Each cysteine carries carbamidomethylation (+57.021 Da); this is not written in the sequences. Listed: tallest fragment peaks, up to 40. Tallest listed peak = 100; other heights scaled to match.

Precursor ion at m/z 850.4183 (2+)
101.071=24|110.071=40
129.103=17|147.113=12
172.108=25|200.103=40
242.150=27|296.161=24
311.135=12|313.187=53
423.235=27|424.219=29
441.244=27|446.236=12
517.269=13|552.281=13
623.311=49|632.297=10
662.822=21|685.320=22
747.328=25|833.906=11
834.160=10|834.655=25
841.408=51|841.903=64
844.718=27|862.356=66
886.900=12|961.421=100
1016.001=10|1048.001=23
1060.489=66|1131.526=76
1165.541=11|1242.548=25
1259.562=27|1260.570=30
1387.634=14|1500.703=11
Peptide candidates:
1) QALQQAVVDDDANNAK	0.99
Mods: none
Calculated mass: 1698.8173 Da
Share of listed intensity explained: 84%
Cleavages seen: 12 of 15
Observed mass: 1698.822 Da
Residues the ladder does not order: Q1-A2, N13-A15
Fragment assignments:
101.071 → a1+
129.103 → y1-H2O+
147.113 → y1+
172.108 → a2+
200.103 → b2+
242.150 → LQ internal
296.161 → b3-NH3+
313.187 → b3+
423.235 → b4-H2O+
424.219 → b4-NH3+
441.244 → b4+
446.236 → y4+
517.269 → y5+
552.281 → b5-NH3+
623.311 → b6-NH3+
632.297 → y6+
685.320 → y13-H2O++
747.328 → y7+
841.408 → precursor-H2O++
841.903 → precursor-NH3++
862.356 → y8+
961.421 → y9+
1060.489 → y10+
1131.526 → y11+
1165.541 → b11-H2O+
1242.548 → y12-NH3+
1259.562 → y12+
1260.570 → y12+ isotope
1387.634 → y13+
1500.703 → y14+

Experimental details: The sample is from Homo sapiens. Acquired with HCD fragmentation.